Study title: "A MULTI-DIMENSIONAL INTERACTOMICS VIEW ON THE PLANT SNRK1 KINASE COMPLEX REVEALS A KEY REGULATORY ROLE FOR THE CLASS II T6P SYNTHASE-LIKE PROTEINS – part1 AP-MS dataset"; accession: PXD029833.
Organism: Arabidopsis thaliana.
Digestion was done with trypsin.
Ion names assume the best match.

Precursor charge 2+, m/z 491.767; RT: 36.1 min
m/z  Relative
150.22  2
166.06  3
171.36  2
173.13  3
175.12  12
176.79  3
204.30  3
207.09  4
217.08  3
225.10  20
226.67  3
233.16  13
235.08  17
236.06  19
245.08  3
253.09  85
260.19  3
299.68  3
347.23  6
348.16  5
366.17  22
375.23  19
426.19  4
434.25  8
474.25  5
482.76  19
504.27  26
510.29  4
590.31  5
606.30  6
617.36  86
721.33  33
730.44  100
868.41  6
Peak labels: [(175.12, "y1"), (375.23, "y3"), (504.27, "y4"), (617.36, "y5"), (730.44, "y6"), (434.25, "y7 2+"), (253.09, "b2"), (366.17, "b3"), (348.16, "b6 2+"), (235.08, "b2-H2O"), (236.06, "b2-NH3"), (225.10, "a2"), (482.76, "precursor-H2O 2+"), (217.08, "internal ES")]
Ranked matches:
1. N[Deamidated]HLIESLR [near certain]
Mods: deamidation on N1; Bonds covered: 7 of 7; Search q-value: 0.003